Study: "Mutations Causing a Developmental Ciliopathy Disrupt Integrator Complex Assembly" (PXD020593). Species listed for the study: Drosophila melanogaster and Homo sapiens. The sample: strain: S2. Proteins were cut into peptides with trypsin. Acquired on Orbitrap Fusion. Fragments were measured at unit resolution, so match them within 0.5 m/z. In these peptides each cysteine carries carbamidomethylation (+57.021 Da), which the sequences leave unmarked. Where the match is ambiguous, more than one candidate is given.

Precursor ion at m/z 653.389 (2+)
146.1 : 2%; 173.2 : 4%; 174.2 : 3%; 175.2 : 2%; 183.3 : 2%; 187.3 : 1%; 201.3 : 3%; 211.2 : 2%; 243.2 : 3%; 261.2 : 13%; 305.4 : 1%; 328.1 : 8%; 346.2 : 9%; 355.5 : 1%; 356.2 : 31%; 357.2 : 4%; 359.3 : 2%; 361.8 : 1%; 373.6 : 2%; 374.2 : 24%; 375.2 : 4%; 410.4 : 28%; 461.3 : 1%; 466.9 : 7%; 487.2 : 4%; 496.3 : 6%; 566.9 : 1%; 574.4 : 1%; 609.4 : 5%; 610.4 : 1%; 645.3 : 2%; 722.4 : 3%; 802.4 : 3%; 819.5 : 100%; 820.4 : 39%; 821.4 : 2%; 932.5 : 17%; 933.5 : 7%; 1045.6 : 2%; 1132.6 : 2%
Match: (+42.01)-MSIIPLLHLAR
Certainty: secure, 99%
Could also be: nothing close
Calculated monoisotopic mass: 1304.7639 Da
Share of listed intensity explained: 88%
Bonds covered: 8 of 10
Protein: Heat shock protein 27 (Hsp27, P02518)
Species: Drosophila melanogaster
Labelled peaks: y7+ 819.5; y7+ isotope 820.4; b3-H2O+ 356.2; y7++ 410.4; b3+ 374.2; y8+ 932.5; b2+ 261.2; a3+ 346.2; y8+ isotope 933.5; y8++ 466.9; y4+ 496.3; y5+ 609.4; b4+ 487.2; b3+ isotope 375.2; y6+ 722.4; b2-H2O+ 243.2; y7-NH3+ 802.4; y10+ 1132.6; y9+ 1045.6; y3+ 359.3; a1+ 146.1; y5+ isotope 610.4